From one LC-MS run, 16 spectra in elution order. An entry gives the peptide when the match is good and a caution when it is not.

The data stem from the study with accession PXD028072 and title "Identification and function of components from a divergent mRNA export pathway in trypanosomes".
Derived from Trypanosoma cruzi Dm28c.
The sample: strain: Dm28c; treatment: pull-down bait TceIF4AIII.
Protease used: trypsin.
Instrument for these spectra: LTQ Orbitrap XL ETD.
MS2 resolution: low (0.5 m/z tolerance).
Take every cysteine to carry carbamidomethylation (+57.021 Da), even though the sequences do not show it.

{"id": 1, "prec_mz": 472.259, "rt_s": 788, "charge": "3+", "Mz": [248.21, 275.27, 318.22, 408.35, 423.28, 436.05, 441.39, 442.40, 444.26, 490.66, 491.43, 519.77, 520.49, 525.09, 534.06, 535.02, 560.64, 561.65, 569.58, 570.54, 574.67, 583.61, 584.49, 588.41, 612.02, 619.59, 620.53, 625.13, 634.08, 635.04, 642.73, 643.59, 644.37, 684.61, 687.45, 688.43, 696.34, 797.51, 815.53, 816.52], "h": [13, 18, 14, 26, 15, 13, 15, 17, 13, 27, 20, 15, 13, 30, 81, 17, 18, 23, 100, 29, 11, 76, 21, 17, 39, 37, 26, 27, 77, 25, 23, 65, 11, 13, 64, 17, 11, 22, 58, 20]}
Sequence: no reliable match

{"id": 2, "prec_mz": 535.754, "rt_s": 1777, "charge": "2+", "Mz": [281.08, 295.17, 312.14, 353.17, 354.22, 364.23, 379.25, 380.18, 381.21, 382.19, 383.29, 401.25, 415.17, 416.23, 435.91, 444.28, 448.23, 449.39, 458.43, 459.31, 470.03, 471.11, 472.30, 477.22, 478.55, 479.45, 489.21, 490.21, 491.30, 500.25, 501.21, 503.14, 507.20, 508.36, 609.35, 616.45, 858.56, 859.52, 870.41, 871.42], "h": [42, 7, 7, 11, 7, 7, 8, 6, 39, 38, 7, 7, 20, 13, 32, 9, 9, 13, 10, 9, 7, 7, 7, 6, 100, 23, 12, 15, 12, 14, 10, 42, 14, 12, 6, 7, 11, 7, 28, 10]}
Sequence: unidentified

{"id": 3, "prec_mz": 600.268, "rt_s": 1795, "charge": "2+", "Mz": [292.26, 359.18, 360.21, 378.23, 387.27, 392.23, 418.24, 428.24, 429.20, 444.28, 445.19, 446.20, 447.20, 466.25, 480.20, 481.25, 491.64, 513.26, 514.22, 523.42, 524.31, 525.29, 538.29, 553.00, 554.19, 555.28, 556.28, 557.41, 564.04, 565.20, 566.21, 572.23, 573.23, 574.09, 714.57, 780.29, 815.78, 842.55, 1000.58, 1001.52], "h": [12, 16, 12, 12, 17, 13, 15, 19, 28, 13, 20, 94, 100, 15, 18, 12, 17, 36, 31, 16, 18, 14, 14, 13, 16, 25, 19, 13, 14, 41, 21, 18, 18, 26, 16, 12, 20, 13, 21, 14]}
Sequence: AQGTQTFCMR
Estimated confidence: 0.90
Taxon: Trypanosoma cruzi
Peak annotations:
466.25,y3
565.20,y9 2+
714.57,y5
842.55,y6
1000.58,y8
1001.52,y8 M+1

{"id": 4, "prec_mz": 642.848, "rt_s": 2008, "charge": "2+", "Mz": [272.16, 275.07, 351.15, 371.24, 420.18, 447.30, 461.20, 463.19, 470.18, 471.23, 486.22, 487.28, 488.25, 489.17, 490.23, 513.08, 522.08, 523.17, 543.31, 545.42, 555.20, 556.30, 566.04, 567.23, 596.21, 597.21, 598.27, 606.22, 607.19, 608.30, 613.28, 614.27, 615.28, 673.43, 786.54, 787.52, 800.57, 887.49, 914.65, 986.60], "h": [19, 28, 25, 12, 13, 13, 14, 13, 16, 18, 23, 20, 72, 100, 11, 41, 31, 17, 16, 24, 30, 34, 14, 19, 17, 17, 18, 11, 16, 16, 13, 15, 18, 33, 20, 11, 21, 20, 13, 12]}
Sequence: LEQQLQEIQR
Estimated confidence: 0.90
Taxon: Trypanosoma cruzi
Peak annotations:
371.24,b3
471.23,a4
513.08,y8-H2O 2+
522.08,y8 2+
545.42,y4
673.43,y5
786.54,y6
787.52,y6 M+1
914.65,y7

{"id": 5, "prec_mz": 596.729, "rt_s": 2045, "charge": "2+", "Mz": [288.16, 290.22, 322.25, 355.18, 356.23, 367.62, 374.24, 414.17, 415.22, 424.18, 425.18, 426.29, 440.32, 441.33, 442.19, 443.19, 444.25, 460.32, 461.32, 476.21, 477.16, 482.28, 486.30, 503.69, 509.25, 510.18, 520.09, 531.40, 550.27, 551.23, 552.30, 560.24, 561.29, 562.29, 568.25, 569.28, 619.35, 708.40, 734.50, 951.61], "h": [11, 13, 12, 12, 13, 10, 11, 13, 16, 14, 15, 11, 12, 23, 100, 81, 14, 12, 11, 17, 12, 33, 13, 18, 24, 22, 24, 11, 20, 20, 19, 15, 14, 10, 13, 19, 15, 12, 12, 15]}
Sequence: not identified

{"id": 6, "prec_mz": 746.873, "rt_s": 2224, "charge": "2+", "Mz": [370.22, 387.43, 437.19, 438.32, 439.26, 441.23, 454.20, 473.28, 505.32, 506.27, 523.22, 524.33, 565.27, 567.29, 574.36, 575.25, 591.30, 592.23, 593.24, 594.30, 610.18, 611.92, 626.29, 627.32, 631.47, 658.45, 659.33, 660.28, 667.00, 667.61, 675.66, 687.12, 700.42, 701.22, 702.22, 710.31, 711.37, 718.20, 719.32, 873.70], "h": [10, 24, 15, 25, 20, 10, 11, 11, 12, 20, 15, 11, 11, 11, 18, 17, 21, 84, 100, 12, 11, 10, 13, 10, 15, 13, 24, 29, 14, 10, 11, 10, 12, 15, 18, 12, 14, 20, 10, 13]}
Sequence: (+42.01)-TQGSGFNKEDIVR
Estimated confidence: 0.55
Peak annotations:
387.43,y3
473.28,b5
631.47,y5
675.66,y12 2+
873.70,y7

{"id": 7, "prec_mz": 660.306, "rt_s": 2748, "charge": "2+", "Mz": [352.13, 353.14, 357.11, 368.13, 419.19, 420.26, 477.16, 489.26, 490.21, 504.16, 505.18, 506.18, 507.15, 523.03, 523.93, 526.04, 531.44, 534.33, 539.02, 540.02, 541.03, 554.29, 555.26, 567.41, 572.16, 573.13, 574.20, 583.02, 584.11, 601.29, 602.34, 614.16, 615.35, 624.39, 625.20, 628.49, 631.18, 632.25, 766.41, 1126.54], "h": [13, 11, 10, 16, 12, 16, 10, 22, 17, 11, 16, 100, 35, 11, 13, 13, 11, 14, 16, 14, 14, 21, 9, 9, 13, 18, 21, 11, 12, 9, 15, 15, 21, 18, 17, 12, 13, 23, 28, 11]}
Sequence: (-17.03)-QQQWTMNSSVK
Estimated confidence: 0.65
Peak annotations:
368.13,b3
420.26,y4
534.33,y5
541.03,y9 2+
554.29,b4
555.26,b4 M+1
766.41,y7

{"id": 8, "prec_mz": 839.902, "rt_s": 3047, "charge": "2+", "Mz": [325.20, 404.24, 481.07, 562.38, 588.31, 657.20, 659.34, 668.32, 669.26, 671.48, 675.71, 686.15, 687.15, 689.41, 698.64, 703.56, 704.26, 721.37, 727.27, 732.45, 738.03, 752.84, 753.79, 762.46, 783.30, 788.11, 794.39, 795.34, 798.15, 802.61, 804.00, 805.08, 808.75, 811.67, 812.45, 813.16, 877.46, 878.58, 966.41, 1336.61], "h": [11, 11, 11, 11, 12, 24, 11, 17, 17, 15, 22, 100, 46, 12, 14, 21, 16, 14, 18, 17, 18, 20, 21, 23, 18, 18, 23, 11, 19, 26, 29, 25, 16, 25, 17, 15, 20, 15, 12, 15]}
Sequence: (+42.01)-STICQAVDGSTLQEK
Estimated confidence: 0.90
Taxon: Trypanosoma cruzi
Peak annotations:
404.24,y3
703.56,b6
762.46,y7
802.61,b7
877.46,y8
878.58,y8 M+1

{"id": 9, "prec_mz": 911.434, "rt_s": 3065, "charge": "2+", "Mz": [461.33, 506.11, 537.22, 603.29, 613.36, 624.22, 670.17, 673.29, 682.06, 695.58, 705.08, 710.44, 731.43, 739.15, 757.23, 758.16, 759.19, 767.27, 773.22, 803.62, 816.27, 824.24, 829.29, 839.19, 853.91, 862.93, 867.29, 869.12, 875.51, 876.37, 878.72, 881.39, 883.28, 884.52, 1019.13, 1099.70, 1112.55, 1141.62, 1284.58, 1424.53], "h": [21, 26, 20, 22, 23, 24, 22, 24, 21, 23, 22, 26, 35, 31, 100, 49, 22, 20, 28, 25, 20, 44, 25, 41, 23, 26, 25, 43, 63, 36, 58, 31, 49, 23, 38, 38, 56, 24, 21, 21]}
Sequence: no peptide assigned

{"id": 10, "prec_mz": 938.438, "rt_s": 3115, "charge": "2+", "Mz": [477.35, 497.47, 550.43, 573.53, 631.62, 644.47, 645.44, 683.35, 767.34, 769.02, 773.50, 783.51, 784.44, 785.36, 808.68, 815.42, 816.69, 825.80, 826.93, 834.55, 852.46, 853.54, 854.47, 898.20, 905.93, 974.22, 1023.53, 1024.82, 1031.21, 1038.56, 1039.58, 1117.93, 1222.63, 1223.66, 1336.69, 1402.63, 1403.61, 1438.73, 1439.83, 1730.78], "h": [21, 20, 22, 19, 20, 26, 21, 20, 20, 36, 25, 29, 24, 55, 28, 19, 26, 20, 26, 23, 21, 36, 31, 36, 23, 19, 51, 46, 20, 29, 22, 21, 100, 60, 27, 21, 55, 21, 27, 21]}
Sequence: (-17.03)-QLGGVDDNASYEAVQQAK
Estimated confidence: 0.90
Taxon: Trypanosoma cruzi
Peak annotations:
573.53,y5
644.47,y6
773.50,y7
853.54,b9
1023.53,y9
1402.63,b14
1438.73,y13

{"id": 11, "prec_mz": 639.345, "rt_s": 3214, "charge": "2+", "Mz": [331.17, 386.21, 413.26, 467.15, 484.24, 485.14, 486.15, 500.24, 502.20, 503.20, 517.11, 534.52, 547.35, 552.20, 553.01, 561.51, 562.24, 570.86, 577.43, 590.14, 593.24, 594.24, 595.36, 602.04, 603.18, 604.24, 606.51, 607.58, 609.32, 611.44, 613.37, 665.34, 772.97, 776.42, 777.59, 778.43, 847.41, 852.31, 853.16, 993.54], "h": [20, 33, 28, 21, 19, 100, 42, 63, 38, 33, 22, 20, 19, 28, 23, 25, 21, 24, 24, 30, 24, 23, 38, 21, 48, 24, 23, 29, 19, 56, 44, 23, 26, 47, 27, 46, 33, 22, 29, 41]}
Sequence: unidentified

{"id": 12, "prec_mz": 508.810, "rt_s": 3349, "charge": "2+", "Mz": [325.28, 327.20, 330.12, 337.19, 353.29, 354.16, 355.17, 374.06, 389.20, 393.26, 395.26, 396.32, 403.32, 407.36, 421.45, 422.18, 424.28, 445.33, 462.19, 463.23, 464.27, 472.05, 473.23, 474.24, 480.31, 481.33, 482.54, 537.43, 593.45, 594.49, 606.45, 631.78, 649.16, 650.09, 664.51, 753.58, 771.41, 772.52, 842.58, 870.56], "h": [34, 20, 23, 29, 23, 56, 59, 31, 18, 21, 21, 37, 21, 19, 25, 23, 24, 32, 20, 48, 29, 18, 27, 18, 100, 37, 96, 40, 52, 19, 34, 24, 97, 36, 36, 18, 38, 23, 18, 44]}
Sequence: VNPLLYGLK
Estimated confidence: 0.65
Peak annotations:
407.36,b4-NH3
424.28,b4
480.31,y4
481.33,y4 M+1
537.43,b5
593.45,y5
594.49,y5 M+1
842.58,a8
870.56,b8

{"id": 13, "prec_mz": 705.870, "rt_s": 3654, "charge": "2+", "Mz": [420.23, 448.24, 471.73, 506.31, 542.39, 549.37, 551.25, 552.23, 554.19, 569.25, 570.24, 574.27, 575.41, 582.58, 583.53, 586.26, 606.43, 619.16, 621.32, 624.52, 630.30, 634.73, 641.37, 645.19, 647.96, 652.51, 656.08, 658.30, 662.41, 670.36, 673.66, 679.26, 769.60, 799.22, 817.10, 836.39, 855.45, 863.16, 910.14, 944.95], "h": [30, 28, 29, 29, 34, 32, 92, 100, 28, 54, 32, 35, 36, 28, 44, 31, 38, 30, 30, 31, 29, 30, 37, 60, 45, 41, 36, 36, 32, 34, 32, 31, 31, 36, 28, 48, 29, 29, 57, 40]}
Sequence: no confident match

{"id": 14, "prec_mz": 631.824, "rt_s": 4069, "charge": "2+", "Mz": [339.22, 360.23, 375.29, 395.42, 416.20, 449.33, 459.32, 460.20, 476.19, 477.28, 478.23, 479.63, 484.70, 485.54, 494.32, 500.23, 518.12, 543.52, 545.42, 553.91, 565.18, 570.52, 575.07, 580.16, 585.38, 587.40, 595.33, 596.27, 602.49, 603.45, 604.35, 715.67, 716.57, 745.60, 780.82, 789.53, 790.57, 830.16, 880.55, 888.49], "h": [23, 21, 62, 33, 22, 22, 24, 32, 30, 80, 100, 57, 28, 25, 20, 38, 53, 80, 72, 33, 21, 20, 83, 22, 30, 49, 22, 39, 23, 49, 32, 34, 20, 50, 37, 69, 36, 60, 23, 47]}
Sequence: (+42.01)-MQSELSGILSR
Estimated confidence: 0.90
Taxon: Trypanosoma cruzi
Peak annotations:
375.29,y3
500.23,b4-H2O
518.12,b4
545.42,y5
745.60,y7
888.49,b8

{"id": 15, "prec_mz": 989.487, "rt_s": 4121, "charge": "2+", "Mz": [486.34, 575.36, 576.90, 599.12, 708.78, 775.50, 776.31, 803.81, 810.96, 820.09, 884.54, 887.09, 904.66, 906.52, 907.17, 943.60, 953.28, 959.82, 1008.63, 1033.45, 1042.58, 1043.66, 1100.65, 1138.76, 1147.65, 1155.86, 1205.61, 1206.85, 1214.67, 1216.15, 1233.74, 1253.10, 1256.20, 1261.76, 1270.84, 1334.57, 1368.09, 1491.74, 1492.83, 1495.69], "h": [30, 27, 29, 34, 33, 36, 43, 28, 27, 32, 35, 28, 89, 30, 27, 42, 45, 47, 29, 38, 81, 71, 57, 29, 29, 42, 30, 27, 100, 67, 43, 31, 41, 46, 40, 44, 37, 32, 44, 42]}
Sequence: no peptide assigned

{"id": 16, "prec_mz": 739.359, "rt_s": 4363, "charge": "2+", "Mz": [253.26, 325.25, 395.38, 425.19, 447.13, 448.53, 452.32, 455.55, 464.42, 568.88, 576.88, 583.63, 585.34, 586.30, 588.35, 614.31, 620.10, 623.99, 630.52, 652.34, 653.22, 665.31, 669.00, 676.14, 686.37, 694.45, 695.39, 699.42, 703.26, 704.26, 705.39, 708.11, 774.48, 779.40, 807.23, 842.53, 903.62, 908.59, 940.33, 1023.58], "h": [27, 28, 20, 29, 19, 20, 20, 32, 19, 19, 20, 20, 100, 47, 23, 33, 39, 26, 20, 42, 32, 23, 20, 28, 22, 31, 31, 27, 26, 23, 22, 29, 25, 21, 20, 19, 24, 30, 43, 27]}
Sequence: not identified